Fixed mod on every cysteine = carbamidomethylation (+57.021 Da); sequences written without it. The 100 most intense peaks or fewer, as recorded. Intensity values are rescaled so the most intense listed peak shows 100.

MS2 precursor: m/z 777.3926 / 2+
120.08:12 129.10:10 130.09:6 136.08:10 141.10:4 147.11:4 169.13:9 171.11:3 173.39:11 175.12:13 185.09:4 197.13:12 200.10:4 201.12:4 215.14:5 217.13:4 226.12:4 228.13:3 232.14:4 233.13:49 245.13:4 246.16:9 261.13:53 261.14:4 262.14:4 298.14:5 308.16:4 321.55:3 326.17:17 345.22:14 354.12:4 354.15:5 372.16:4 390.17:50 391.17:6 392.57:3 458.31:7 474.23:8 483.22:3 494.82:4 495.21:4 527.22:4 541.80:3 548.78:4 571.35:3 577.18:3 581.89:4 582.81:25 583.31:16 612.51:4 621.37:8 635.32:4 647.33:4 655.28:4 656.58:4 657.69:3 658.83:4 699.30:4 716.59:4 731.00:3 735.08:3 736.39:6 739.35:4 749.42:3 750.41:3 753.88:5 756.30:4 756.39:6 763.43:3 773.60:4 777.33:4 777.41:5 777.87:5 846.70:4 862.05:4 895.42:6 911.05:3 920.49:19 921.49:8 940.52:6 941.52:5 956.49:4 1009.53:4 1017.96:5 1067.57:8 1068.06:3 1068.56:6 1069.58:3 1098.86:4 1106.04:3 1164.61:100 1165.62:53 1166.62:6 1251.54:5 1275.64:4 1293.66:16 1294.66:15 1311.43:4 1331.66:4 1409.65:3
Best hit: M[Oxidation]IEPFGNQYIVAR (0.99)
Mods: oxidation on M1 | Chemical formula: C70H108N18O20S | Calculated mass: 1552.7708 Da | Intensity explained: 64% | Backbone bonds with an ion: 9 of 12 | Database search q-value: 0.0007 | Residues the ladder does not order: M1-I2, G6-Q8
Assigned peaks: 1164.61 y10+, 1165.62 y10+ 13C, 261.13 b2+, 390.17 b3+, 233.13 a2+, 582.81 y10++, 920.49 y8+, 326.17 b3-CH4SO+, 583.31 y10++ 13C, 1293.66 y11+, 1294.66 y11+ 13C, 345.22 y3+, 175.12 y1+, 120.08 immonium F, 197.13 b2-CH4SO+, 136.08 immonium Y, 246.16 y2+, 1067.57 y9+, 921.49 y8+ 13C, 621.37 y5+, 458.31 y4+, 391.17 b3+ 13C, 1166.62 y10+ 13C2, 217.13 internal PF-CO, 245.13 internal PF, 647.33 y11++, 1275.64 y11-H2O+, 372.16 b3-H2O+, 171.11 internal VA

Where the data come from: Recorded for this sample: organism: human gut microbiota; material: fecal microbes (stool). Proteolytic enzyme: trypsin. Acquisition details: instrument Orbitrap Fusion, fragmentation HCD.